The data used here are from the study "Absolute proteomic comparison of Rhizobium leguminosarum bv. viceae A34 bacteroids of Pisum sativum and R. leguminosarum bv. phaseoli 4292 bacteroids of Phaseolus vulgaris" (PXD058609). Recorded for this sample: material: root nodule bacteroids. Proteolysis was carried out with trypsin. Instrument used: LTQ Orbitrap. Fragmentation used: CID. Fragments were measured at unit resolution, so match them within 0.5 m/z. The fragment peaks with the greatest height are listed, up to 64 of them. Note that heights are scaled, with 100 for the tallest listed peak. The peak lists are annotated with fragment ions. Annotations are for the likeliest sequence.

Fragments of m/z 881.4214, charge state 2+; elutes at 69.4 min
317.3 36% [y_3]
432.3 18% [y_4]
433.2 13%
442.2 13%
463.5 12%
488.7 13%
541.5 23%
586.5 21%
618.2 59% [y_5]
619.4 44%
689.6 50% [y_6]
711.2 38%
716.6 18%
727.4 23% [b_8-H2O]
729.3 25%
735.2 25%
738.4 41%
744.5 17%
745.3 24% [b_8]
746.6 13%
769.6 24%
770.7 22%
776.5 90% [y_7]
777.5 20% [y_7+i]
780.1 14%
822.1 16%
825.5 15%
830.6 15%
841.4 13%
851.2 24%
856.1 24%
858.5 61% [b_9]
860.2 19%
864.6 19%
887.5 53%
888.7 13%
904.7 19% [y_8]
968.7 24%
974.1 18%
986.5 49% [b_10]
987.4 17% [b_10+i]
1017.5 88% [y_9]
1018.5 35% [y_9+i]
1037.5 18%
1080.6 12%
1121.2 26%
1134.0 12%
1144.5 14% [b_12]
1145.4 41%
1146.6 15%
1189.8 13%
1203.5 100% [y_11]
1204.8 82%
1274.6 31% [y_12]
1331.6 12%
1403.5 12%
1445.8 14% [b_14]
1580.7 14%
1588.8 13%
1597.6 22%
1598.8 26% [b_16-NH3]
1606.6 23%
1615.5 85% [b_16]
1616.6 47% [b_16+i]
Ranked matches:
* SAEEAAGEIQSAWDGIK - 0.99
Mods: none | Elemental formula: C75H116N20O29 | Precursor error: +3.7 ppm | Explained intensity: 49% | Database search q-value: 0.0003 | Observed mass: 1760.828 Da